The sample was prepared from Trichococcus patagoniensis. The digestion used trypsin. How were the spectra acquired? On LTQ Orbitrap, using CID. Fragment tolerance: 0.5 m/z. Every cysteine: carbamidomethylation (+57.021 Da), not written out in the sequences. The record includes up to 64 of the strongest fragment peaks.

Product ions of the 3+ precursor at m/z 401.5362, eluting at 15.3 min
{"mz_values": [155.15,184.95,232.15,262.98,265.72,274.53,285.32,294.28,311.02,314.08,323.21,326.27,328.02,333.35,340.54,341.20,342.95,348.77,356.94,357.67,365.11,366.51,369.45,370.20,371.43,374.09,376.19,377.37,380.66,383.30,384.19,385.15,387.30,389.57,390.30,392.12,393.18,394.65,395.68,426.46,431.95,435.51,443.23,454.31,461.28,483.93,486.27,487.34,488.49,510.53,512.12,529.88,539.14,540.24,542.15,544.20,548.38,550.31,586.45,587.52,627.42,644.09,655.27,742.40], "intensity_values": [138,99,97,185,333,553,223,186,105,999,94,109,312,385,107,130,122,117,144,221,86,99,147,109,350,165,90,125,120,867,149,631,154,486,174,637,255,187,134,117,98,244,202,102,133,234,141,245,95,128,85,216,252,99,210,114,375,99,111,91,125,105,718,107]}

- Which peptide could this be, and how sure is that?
  FHADAISQTGR, 0.99

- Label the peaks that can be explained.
  655.27 b6
274.53 y5²⁺
333.35 y3
548.38 y5
328.02 b6²⁺ or a3
285.32 b2
486.27 b9²⁺
461.28 y4
742.40 b7
232.15 y2